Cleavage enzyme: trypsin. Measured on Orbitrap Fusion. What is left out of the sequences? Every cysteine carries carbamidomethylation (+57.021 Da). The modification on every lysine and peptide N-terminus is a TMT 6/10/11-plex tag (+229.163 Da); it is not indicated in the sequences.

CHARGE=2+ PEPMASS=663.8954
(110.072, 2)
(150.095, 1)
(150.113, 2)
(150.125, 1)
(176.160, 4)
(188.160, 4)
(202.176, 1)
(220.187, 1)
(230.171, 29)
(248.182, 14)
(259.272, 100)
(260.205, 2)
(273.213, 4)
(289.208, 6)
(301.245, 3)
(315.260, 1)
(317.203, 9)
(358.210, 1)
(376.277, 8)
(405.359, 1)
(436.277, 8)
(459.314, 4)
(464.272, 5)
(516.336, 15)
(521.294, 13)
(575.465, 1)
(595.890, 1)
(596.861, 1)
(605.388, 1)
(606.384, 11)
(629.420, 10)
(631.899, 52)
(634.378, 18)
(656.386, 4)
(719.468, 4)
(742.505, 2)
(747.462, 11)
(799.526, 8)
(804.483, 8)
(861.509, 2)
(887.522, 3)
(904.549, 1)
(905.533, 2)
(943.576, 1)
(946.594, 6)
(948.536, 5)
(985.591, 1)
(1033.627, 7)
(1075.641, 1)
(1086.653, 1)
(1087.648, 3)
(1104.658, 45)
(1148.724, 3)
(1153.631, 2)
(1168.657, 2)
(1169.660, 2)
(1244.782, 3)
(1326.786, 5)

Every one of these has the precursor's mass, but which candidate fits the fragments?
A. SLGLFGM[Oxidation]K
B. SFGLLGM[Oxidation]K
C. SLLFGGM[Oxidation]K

B, namely SFGLLGM[Oxidation]K. Count of matched b and y ions: 4 for A, 7 for B and 4 for C.

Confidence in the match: 0.99
Assigned peaks:
376.28 y1 +K
317.20 b1 +S
464.27 b2 +F
521.29 b3 +G
634.38 b4 +L
747.46 b5 +L
804.48 b6 +G
459.31 y2-CH4SO
516.34 y3-CH4SO
629.42 y4-CH4SO
742.51 y5-CH4SO
799.53 y6-CH4SO
946.59 y7-CH4SO
887.52 b7-CH4SO
289.21 a1
436.28 a2
606.38 a4
719.47 a5
631.90 precursor-CH4SO^2+
1326.79 precursor
230.17 cleaved tag